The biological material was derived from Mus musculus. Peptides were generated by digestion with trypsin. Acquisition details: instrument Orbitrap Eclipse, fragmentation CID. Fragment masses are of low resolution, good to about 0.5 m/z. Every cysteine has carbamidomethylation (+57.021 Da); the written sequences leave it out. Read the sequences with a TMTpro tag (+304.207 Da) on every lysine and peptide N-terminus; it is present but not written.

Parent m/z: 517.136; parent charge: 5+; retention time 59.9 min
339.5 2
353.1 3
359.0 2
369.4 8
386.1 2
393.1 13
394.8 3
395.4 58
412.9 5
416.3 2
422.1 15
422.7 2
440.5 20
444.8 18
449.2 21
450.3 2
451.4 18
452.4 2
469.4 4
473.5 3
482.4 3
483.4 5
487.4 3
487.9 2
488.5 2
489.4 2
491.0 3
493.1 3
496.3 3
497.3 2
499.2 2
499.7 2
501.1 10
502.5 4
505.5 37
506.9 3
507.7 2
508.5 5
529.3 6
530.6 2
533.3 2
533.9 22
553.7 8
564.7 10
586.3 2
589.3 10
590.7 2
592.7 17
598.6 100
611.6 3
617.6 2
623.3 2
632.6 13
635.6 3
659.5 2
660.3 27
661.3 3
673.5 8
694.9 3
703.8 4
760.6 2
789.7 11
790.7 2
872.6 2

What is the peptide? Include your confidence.
SKPLAASPKPGALK (prob. 0.98)

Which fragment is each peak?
{"598.6": "b9^3+", "395.4": "y5^2+", "660.3": "y7^2+", "440.5": "y7^3+", "451.4": "y1", "632.6": "b7^2+", "789.7": "y5", "564.7": "y2", "589.3": "b6^2+", "703.8": "y8^2+", "635.6": "y3", "452.4": "y1 isotope", "790.7": "y5 isotope"}